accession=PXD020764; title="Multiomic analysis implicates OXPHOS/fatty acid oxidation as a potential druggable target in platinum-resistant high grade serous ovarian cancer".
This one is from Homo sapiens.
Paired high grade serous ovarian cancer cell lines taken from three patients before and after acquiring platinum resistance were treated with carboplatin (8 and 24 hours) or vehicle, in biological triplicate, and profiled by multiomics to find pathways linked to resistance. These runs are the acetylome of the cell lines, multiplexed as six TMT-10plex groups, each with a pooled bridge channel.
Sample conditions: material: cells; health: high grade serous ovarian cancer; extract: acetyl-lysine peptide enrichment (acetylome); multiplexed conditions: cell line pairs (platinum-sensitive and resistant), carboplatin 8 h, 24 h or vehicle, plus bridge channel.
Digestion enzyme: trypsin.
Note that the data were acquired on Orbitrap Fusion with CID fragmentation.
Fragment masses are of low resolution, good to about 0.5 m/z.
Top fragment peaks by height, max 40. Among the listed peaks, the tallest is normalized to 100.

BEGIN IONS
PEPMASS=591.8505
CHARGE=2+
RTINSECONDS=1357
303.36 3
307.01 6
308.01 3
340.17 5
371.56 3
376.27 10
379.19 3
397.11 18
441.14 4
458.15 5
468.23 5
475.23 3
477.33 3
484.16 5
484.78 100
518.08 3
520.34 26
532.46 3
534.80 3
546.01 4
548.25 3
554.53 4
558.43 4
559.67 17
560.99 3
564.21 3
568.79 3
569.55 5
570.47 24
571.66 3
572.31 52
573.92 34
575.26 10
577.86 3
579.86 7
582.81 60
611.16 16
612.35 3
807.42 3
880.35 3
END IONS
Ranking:
  (+42.01)-TAPEK(+42.01)PVK(+229.16): 0.99
Modified residues: acetylation on the N-terminus, acetylation on K5 and a TMT 6/10/11-plex tag on K8
Chemical formula: C51[13C]4H92N11[15N]O16
Explained intensity: 59%
Source protein: Transcription factor Sp3 (SP3, Q02447)
Protein positions: 2-9
Taxon: Homo sapiens
Fragment annotation:
376.27	y1
475.23	y2
572.31	y3
484.78	y6^2+
520.34	y7^2+
441.14	b4
611.16	b5
807.42	b7
582.81	precursor-H2O^2+
612.35	b5 isotope